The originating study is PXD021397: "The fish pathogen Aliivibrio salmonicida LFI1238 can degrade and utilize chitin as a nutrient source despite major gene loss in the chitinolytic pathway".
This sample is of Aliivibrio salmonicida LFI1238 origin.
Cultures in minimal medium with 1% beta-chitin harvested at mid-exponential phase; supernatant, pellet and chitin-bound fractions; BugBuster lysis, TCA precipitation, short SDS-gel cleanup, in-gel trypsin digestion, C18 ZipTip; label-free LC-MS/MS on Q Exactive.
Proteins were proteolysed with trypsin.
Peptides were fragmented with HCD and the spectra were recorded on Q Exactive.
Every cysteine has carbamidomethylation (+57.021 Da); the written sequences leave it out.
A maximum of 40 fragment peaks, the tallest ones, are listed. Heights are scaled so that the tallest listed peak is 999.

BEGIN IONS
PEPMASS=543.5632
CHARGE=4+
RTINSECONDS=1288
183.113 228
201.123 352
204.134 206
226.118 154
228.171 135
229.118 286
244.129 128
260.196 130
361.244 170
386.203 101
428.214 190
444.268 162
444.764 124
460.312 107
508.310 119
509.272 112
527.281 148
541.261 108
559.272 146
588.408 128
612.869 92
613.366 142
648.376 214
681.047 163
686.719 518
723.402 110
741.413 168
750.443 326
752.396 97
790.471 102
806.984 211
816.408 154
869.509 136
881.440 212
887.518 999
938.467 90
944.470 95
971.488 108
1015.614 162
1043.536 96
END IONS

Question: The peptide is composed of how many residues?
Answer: Number of residues: 20.

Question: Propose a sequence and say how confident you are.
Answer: IDSDKLSGLQVKPSDKVTIK (very strong, 99%)

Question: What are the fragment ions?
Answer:
260.196 y2
361.244 y3
460.312 y4
588.408 y5
790.471 y7
887.518 y8
1015.614 y9
508.310 y9++
750.443 y14++
806.984 y15++
648.376 y18+++
686.719 y19+++
229.118 b2
559.272 b5
816.408 b8
869.509 y8-H2O
612.869 y11-H2O++
613.366 y11-NH3++
541.261 b5-H2O
201.123 a2
228.171 VK internal
244.129 DK internal
386.203 SGLQ internal
428.214 KPSD internal
527.281 PSDKV internal

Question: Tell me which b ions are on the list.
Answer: b2, b5 and b8.

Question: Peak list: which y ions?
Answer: y2, y3, y4, y5, y7, y8, y9, y14, y15, y18 and y19.

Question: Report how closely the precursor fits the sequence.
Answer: The theoretical m/z is 543.5625, which gives an error of +1.3 ppm.